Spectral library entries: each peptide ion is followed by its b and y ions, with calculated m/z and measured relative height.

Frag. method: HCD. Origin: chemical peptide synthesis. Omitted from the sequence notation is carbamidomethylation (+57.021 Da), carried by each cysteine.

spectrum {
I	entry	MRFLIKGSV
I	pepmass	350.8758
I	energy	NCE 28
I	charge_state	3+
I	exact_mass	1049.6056
m/e|norm. int.|label
118.086|28|y1
205.118|11|y2
218.112|6|b3++
262.140|5|y3
288.149|77|b2
390.235|90|y4
423.755|12|b7++
435.217|100|b3
460.290|26|y8++
467.271|40|b8++
503.319|59|y5
548.301|95|b4
661.385|51|b5
789.480|6|b6
}

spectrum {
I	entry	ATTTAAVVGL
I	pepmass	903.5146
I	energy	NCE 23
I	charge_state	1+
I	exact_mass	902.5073
m/e|norm. int.|label
288.192|3|y3
375.187|1|b4
387.260|3|y4
446.225|11|b5
458.297|5|y5
517.262|43|b6
529.334|2|y6
616.330|100|b7
630.382|1|y7
715.398|60|b8
731.430|1|y8
772.420|18|b9
}

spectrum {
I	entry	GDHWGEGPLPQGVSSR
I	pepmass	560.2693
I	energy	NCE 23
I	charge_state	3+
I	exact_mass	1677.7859
m/e|norm. int.|label
175.119|1|y1
310.115|1|b3
349.183|4|y3
365.696|100|y7++
370.143|1|b7++
418.670|24|b8++
422.238|1|y8++
448.251|3|y4
470.764|1|y9++
475.212|13|b9++
496.194|1|b4
499.275|1|y10++
505.273|19|y5
523.738|3|b10++
553.215|1|b5
587.767|3|b11++
592.307|1|y12++
616.278|3|b12++
633.331|8|y6
682.258|3|b6
685.347|2|y13++
730.384|39|y7
739.279|8|b7
836.332|1|b8
949.416|24|b9
}

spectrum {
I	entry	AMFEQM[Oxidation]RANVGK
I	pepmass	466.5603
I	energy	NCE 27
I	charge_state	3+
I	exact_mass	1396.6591
m/e|norm. int.|label
147.113|3|y1
203.085|8|b2
204.134|6|y2
303.203|2|y3
350.153|1|b3
396.213|1|y7++
417.246|1|y4
460.243|8|y8++
524.764|16|y9++
598.298|100|y10++
663.818|12|y11++
791.419|1|y7
919.478|1|y8
}

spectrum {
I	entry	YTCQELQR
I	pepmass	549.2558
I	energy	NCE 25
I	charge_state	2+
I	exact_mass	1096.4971
m/e|norm. int.|label
175.119|16|y1
265.118|44|b2
303.178|17|y2
337.185|1|y5++
416.262|20|y3
417.200|87|y6++
425.149|5|b3
467.724|42|y7++
545.304|29|y4
553.208|4|b4
673.363|41|y5
682.250|5|b5
795.334|3|b6
833.393|100|y6
923.393|3|b7
934.441|25|y7
}

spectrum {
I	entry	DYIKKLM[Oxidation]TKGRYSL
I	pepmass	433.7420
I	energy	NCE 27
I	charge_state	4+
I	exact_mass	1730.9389
m/e|norm. int.|label
132.102|14|y1
219.134|2|y2
279.098|11|b2
362.199|2|y9+++
392.182|1|b3
404.897|4|y10+++
447.595|34|y11+++
485.290|100|y12+++
486.253|1|y8++
505.273|3|b8++
505.278|3|b12+++
534.289|24|b13+++
539.645|20|y13+++
595.320|5|y5
606.842|28|y10++
670.890|19|y11++
}

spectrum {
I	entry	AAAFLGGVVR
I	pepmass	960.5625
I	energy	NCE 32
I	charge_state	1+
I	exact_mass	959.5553
m/e|norm. int.|label
143.081|7|b2
175.119|100|y1
214.119|51|b3
274.187|10|y2
361.187|52|b4
373.256|4|y3
430.277|9|y4
474.271|21|b5
487.299|12|y5
531.293|8|b6
588.314|39|b7
600.383|12|y6
687.382|27|b8
747.451|4|y7
786.451|7|b9
818.488|6|y8
}

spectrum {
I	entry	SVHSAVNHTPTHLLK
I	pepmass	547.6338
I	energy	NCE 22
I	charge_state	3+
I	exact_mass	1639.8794
m/e|norm. int.|label
147.113|8|y1
187.108|9|b2
260.197|3|y2
324.167|15|b3
354.724|2|y6++
405.248|7|y7++
411.199|2|b4
416.707|23|b8++
467.230|100|b9++
473.777|5|y8++
580.333|2|y10++
615.851|6|y11++
634.810|6|b12++
659.367|40|y12++
691.352|10|b13++
695.347|10|b7
708.440|79|y6
727.897|56|y13++
747.894|12|b14++
809.488|14|y7
832.406|3|b8
}

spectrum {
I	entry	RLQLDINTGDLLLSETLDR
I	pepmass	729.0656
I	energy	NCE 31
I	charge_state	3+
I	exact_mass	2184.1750
m/e|norm. int.|label
175.119|24|y1
290.146|5|y2
403.230|5|y3
477.772|12|b8++
504.278|18|y4
511.335|7|b4
563.796|18|b10++
620.338|15|b11++
626.362|21|b5
633.320|21|y5
720.352|100|y6
739.446|19|b6
833.436|96|y7
853.489|26|b7
946.520|44|y8
1059.604|6|y9
1126.585|67|b10
1231.653|6|y11
1239.669|31|b11
1352.753|10|b12
}